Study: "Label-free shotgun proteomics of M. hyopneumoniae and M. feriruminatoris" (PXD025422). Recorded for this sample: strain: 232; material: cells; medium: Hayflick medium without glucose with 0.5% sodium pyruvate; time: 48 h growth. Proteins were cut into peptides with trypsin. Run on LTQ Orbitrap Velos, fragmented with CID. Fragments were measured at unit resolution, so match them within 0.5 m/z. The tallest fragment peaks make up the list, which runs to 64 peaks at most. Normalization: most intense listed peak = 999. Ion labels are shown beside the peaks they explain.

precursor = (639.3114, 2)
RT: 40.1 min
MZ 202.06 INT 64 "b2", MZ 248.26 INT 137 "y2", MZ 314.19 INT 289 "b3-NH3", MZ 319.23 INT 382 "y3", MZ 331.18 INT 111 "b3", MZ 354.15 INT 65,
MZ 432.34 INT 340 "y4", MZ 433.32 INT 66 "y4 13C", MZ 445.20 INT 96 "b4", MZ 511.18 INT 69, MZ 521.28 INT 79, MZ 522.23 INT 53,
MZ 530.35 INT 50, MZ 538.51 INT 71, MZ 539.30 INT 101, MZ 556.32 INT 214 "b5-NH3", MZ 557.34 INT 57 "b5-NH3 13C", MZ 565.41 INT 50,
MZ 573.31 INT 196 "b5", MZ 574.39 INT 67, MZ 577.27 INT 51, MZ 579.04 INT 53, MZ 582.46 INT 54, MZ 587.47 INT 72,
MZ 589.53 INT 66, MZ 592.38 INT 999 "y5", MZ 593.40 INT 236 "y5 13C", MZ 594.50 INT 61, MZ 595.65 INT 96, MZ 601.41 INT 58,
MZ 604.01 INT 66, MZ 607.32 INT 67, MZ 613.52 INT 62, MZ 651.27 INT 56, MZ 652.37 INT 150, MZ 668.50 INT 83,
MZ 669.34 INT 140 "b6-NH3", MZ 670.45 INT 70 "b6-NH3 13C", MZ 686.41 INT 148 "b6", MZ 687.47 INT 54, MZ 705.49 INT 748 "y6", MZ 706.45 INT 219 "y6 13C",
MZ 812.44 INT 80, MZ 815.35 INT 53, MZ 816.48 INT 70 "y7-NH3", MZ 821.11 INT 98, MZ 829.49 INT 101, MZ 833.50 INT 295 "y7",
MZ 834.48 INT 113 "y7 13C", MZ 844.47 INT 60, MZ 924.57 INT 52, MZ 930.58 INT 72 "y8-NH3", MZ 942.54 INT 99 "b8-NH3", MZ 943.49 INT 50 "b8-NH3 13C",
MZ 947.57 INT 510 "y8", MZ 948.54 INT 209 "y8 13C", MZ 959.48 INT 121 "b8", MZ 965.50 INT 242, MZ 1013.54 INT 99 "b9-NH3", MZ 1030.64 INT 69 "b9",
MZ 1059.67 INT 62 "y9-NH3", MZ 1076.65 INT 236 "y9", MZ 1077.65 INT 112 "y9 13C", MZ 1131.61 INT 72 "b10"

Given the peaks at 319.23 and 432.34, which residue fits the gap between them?
The interval measures 113.11 and matches leucine or isoleucine (L/I), residue mass 113.08.

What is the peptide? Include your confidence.
SNENQLC[Carbamidomethyl]IATK [almost certain, 99%]

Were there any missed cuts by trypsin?
No missed cleavages.

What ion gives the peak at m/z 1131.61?
m/z 1131.61 is identified as b10, representing the first 10 residues (SNENQLCIAT), charge 1+.

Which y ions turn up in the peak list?
y2, y3, y4, y5, y6, y7, y8 and y9.